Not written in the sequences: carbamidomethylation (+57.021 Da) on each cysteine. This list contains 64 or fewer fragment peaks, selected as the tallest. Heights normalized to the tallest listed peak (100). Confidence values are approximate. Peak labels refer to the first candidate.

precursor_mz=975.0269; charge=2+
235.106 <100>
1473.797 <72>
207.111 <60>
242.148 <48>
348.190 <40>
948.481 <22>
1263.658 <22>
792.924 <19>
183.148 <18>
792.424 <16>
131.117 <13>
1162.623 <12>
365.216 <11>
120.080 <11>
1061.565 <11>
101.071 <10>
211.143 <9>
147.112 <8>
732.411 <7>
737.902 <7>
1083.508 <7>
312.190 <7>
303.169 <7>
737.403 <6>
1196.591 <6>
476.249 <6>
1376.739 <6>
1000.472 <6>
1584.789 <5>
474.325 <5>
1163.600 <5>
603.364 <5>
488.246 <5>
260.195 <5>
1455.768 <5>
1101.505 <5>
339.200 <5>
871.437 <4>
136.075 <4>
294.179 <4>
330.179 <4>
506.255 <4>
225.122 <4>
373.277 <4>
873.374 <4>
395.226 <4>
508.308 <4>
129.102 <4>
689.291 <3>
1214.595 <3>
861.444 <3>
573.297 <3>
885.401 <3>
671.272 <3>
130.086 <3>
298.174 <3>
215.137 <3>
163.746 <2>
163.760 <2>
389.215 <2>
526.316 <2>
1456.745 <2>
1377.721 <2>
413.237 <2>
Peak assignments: 101.071 (immonium Q), 120.080 (immonium F), 129.102 (y1-H2O), 130.086 (y1-NH3), 147.112 (y1), 183.148 (int. PI-CO), 207.111 (a2), 211.143 (int. PI), 215.137 (int. IT), 235.106 (b2), 242.148 (int. IQ), 260.195 (y2), 294.179 (int. PIT-H2O), 312.190 (int. PIT), 330.179 (b3-H2O), 339.200 (int. IQP), 348.190 (b3), 373.277 (y3), 389.215 (int. FIQ), 413.237 (int. PITT), 474.325 (y4), 476.249 (b4), 526.316 (int. PITTL), 573.297 (b5), 603.364 (y5), 732.411 (y6), 737.403 (y13++), 737.902 (y13++ 13C), 792.424 (y14-H2O++), 792.924 (y14-NH3++), 861.444 (y7), 948.481 (y8), 1061.565 (y9), 1162.623 (y10), 1263.658 (y11), 1376.739 (y12), 1455.768 (y13-H2O), 1473.797 (y13)
Potential peptides:
1. SFIQPITTLSEEETLLK: 99%
Modifications: none
Elemental formula: C88H145N19O30
Theoretical neutral mass: 1948.0405 Da
Mass error: -0.6 ppm
Matched intensity: 83%
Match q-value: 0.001
From protein: Probable short/branched chain specific acyl-CoA dehydrogenase (acadsb, Q54RR5)
Protein positions: 27-43
Organism: Dictyostelium discoideum
Precursor neutral mass: 1948.039 Da
Stretches of unproven order: S1-F2

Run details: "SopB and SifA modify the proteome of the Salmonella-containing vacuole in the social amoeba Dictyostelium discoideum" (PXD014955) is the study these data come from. The study covers Dictyostelium discoideum and Salmonella enterica subsp. enterica serovar Typhimurium str. 14028S. The sample: fraction: gel slice 6. Digestion enzyme: trypsin. Which instrument and fragmentation? Q Exactive and HCD.